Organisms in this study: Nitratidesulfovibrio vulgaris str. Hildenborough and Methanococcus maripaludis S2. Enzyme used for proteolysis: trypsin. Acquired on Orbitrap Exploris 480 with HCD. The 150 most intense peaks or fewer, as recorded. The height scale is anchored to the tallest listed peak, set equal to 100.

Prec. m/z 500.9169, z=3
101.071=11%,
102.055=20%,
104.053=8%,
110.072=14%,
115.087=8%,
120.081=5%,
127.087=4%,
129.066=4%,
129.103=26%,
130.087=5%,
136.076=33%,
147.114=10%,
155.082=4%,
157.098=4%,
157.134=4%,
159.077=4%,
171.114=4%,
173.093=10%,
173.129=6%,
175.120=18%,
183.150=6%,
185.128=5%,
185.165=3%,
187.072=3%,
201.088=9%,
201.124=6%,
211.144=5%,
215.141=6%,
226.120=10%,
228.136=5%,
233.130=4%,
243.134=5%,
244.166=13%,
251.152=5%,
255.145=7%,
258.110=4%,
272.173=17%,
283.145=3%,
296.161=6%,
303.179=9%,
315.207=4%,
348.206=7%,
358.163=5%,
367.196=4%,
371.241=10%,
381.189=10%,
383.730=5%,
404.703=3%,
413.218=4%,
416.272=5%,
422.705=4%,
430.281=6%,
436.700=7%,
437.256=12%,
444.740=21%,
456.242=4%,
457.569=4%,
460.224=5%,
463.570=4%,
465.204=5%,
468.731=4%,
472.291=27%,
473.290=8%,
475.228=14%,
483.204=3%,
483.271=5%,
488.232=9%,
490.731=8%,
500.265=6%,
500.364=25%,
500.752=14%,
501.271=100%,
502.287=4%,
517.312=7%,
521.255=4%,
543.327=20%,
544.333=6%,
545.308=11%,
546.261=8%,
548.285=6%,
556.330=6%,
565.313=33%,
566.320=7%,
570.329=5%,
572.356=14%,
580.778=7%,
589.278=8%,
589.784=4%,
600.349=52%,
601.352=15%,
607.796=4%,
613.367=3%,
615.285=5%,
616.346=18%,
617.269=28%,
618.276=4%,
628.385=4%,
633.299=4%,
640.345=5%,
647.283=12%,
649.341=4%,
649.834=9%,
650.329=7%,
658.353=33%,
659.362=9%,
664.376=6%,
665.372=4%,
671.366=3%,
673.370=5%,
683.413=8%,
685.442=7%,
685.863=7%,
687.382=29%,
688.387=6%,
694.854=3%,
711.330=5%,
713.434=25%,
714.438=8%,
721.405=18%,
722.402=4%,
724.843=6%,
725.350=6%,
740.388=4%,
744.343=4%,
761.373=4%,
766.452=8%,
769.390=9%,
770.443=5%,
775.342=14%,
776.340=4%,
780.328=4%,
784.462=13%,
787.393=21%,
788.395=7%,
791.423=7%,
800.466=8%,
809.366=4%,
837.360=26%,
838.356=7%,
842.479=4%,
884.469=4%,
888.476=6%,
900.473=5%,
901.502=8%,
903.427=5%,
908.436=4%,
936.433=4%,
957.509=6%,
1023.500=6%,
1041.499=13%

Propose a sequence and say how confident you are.
RAMEEYGVQYVR
Reliability: 99%
Alternative assignments: n/a

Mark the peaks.
y1: 175.120
y3: 437.256
y4: 565.313
y5: 664.376
y6: 721.405
y7: 884.469
b4: 488.232
b5: 617.269
b7: 837.360
b8: 936.433
y4-17: 548.285
a5: 589.278
a7: 809.366
a8: 908.436
Imm-Q: 101.071
Imm-E: 102.055
Imm-M: 104.053
Imm-Y: 136.076
y4 M+1: 566.320
b5 M+1: 618.276
y6 M+1: 722.402
b7 M+1: 838.356
Apparently also in the isolation window: ARATTVLEDATVPR, charge 3, m/z 500.61; its peaks: y2 272.173, y3 371.241, y4 472.291, y5 543.327, b6 600.349, y6 658.353, b7 713.434, b8 842.479, b9 957.509